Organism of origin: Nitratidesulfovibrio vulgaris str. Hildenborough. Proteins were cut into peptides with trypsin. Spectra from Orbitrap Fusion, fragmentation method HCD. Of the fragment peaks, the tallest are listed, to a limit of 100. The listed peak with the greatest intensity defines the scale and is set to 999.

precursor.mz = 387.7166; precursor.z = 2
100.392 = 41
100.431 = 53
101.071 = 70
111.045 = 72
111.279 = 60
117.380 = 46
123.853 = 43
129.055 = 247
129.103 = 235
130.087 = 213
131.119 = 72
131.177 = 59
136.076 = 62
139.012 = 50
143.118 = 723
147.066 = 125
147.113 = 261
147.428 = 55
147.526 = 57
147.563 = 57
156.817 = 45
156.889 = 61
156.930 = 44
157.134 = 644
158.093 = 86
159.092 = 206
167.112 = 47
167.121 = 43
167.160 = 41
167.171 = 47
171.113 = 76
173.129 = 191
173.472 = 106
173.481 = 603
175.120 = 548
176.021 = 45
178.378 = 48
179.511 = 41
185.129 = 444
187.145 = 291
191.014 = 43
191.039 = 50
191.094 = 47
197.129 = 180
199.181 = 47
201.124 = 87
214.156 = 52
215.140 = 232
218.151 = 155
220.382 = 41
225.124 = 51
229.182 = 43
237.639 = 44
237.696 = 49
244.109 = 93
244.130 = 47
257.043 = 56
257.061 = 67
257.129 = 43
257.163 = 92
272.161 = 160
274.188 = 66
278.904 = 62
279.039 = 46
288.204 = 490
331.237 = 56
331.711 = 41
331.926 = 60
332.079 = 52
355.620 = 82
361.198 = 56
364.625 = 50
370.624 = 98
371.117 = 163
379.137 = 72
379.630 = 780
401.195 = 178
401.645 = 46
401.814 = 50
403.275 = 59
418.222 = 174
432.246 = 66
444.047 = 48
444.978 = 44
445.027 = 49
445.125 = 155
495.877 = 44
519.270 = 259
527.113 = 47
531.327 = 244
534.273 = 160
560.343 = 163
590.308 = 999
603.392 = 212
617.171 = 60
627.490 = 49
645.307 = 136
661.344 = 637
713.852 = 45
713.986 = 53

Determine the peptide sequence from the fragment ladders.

Converting the precursor at m/z 387.7166 (2+) to neutral mass gives 773.419 Da.

From the C-terminus, the y series, with water plus one proton (19.018) as its origin:
y1 175.120: +156.102 = R
y2 361.198: +186.078 = W
y3 418.222: +57.024 = G
y4 519.270: +101.048 = T
y5 590.308: +71.038 = A
y6 661.344: +71.036 = A
From the last y ion to the intact peptide (MH+): 113.08 = L/I

It matches LAATGWR, which is 773.418 Da by calculation. The steps do not tell L from I, so the letters chosen there are not shown by the ladders.

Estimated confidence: 0.99
Ion assignments:
  157.134 a_2
  158.093 y_1-NH3
  159.092 imm(W)
  167.121 b_2-H2O
  175.120 y_1
  185.129 b_2
  244.130 internal AAT
  361.198 y_2
  401.195 y_3-NH3
  418.222 y_3
  519.270 y_4
  590.308 y_5
  661.344 y_6